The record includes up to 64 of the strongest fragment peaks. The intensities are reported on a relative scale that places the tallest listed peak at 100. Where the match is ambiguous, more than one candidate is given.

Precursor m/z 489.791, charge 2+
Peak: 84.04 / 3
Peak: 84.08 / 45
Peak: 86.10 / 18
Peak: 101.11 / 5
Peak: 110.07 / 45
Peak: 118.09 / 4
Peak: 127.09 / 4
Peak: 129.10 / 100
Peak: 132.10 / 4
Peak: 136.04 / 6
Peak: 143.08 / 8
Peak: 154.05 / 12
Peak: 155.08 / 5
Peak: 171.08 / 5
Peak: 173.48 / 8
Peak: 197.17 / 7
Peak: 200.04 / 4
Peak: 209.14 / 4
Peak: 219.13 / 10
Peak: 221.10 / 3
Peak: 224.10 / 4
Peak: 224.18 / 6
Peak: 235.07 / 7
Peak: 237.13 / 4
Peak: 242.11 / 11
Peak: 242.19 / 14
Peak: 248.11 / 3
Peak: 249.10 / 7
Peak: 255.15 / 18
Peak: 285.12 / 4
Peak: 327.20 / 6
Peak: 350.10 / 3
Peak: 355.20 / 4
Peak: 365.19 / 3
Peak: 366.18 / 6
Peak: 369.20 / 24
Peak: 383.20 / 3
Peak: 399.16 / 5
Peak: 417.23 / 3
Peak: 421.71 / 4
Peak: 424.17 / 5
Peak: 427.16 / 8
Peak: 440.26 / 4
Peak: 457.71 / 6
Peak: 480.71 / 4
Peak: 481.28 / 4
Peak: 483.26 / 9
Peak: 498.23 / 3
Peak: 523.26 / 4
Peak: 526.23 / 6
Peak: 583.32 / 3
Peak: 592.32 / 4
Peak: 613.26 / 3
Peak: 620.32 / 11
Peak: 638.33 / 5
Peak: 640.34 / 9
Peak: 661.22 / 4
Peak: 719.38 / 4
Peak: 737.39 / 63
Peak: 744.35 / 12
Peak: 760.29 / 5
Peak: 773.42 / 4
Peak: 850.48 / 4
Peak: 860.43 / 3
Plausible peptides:
- KLPGSIQHV - 99%
PTMs: none | Molecular formula: C44H75N13O12 | Monoisotopic mass: 977.5658 Da | Explained intensity: 52% | Protein: TBC1 domain family member 22A (TBC1D22A, Q8WUA7) | Position in protein: 17-25 | Stretches of unproven order: S5-I6
Peaks accounted for: Imm-Q-17 = 84.04, Imm-K-17 = 84.08, Imm-L/I = 86.10, a1 = 101.11, Imm-H = 110.07, y1 = 118.09, internal PGS-18 = 224.10, b2-18 = 224.18, y2-18 = 237.13, internal PGS = 242.11, b2 = 242.19, y2 = 255.15, internal LPGS = 355.20, y3-18 = 365.19, y3-17 = 366.18, y7^2 = 369.20, y3 = 383.20, y8-17^2 = 417.23, parent-17^2 = 481.28, internal PGSIQ = 483.26, y5 = 583.32, internal PGSIQH = 620.32, y6 = 640.34, y7-18 = 719.38, y7 = 737.39, y8 = 850.48
Apparently also in the isolation window: SM[Oxidation]DSSHVSL, charge 2, m/z 489.71; its peaks: y1 = 132.10, y2 = 219.13, b2 = 235.07, b3 = 350.10, b6 = 661.22, y7 = 744.35, b7 = 760.29

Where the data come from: The material is from Homo sapiens. Sample details: run type: fraction series; strain: SK-N-MC expressing HLA-A*02:01; material: cells; health: Ewing sarcoma; treatment: interferon gamma; dose: 100 IU/mL; time: 24 h; extract: HLA class I peptides (bb7.2 immunoprecipitation); fraction: 4. Protease: none. Fragmentation: HCD; instrument: Orbitrap Fusion.